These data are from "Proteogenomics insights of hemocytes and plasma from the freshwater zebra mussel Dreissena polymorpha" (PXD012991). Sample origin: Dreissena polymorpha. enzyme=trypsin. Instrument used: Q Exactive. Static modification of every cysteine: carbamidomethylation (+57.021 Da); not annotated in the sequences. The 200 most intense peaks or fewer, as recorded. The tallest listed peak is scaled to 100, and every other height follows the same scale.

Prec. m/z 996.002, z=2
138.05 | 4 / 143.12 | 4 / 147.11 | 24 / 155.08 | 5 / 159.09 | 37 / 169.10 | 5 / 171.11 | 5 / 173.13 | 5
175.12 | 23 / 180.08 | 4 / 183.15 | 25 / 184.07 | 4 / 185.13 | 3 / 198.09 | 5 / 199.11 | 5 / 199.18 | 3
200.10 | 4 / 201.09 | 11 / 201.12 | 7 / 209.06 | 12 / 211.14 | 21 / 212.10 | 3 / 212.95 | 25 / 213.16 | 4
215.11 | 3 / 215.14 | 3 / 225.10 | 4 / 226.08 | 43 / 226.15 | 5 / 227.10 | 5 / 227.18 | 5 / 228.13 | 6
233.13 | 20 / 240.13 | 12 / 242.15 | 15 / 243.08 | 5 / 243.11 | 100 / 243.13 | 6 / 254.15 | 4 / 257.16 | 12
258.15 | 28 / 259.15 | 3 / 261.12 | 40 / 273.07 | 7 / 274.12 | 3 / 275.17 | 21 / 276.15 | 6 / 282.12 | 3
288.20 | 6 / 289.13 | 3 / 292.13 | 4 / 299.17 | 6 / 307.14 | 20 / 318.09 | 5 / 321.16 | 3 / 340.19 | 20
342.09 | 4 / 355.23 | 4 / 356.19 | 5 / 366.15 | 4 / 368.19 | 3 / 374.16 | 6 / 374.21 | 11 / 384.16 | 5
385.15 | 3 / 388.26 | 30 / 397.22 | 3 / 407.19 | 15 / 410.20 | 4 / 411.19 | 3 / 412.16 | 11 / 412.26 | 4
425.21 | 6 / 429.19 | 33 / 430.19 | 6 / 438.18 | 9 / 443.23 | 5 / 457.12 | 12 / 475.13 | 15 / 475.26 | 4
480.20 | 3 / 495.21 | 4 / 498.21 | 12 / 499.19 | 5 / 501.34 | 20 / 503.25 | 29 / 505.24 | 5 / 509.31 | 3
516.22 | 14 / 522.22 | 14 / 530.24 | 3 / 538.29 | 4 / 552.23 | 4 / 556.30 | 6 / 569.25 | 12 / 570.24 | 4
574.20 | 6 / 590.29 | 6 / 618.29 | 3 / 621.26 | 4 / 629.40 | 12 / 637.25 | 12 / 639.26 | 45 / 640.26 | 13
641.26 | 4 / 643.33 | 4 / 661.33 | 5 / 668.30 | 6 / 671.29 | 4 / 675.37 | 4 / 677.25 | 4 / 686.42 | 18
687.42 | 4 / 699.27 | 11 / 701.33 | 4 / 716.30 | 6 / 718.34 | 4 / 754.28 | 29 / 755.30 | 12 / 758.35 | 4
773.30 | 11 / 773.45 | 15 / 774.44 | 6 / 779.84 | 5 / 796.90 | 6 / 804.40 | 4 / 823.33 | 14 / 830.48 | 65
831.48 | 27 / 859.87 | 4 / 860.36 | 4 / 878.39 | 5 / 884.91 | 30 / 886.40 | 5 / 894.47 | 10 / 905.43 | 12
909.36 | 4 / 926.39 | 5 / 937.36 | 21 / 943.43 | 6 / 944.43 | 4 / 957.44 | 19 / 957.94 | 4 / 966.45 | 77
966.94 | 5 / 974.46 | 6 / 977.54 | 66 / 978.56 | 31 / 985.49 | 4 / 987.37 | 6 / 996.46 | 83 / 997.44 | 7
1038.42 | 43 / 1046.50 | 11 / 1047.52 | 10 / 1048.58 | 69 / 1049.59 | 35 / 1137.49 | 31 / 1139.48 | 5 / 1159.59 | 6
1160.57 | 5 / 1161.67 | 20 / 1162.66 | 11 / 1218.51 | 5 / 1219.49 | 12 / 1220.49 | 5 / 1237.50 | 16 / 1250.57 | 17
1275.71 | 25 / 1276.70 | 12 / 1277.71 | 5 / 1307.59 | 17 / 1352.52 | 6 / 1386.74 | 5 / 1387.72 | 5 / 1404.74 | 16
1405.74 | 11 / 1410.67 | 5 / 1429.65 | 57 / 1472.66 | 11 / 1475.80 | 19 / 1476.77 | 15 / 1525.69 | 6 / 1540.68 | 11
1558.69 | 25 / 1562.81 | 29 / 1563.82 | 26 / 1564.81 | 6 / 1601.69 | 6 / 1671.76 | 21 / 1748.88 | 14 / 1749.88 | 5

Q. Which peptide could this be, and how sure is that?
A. NQWSAENLAFGSGGALLQK (secure)

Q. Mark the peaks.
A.
  147.11 y1
  275.17 y2
  388.26 y3
  501.34 y4
  629.40 y6
  686.42 y7
  773.45 y8
  830.48 y9
  977.54 y10
  1048.58 y11
  1161.67 y12
  1275.71 y13
  1404.74 y14
  1475.80 y15
  1562.81 y16
  1748.88 y17
  243.11 b2
  429.19 b3
  516.22 b4
  716.30 b6
  943.43 b8
  257.16 y2-H2O
  258.15 y2-NH3
  1386.74 y14-H2O
  1387.72 y14-NH3
  225.10 b2-H2O
  226.08 b2-NH3
  411.19 b3-H2O
  412.16 b3-NH3
  498.21 b4-H2O
  499.19 b4-NH3
  569.25 b5-H2O
  699.27 b6-NH3
  926.39 b8-NH3
  1472.66 b15-H2O
  215.11 a2
  185.13 int. LA
  199.18 int. LL-CO
  201.09 int. AE
  227.18 int. LL
  228.13 int. NL
  242.15 int. LQ
  274.12 int. WS
  292.13 int. FGS
  299.17 int. NLA
  355.23 int. LLQ
  159.09 immonium W
  430.19 b3 isotope
  831.48 y9 isotope
  1049.59 y11 isotope
  1405.74 y14 isotope
  1563.82 y16 isotope
  1564.81 y16 2nd isotope
  1749.88 y17 isotope

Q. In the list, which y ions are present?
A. y1, y2, y3, y4, y6, y7, y8, y9, y10, y11, y12, y13, y14, y15, y16 and y17.

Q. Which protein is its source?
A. Nicotinamide phosphoribosyltransferase (DPMN_130006, A0A9D4H6T9), residues 367 to 385.